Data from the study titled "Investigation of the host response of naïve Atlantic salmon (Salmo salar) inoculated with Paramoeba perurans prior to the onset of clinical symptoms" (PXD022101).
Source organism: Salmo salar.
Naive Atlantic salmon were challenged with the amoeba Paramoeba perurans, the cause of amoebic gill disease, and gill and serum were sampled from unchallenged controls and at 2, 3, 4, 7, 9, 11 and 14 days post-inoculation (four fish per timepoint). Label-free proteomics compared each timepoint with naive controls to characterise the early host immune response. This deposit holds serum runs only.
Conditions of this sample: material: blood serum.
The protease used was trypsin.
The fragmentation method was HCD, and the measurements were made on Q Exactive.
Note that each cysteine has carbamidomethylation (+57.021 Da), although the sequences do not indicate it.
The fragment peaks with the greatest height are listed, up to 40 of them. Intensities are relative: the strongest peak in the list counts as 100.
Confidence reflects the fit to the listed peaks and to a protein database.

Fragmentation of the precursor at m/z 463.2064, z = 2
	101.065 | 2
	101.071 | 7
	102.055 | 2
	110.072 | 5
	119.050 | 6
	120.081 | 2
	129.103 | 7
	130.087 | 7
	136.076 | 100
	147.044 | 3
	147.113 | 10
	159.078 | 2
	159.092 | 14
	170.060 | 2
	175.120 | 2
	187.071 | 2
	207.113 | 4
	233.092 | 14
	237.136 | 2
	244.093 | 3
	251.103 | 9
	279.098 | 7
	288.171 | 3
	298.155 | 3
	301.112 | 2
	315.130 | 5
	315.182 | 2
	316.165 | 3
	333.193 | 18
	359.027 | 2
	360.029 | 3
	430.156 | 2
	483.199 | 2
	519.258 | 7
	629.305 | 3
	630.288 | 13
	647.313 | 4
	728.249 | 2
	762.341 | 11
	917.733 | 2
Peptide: YDQGEWK
Probability: 99%
Formula: C42H56N10O14
Theoretical neutral mass: 924.3977 Da
Bonds covered: 5 of 6
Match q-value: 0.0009
Measured neutral mass: 924.398 Da
Peak identities: {"imm. Q": 101.071, "imm. E": 102.055, "y1-H2O": 129.103, "y1-NH3": 130.087, "imm. Y": 136.076, "y1": 147.113, "internal GE-CO": 159.078, "imm. W": 159.092, "internal GE": 187.071, "internal DQ": 244.093, "a2": 251.103, "b2": 279.098, "internal DQG": 301.112, "internal QGE": 315.130, "y2-H2O": 315.182, "y2-NH3": 316.165, "y2": 333.193, "internal DQGE": 430.156, "y4": 519.258, "y5-H2O": 629.305, "y5-NH3": 630.288, "y5": 647.313, "y6": 762.341}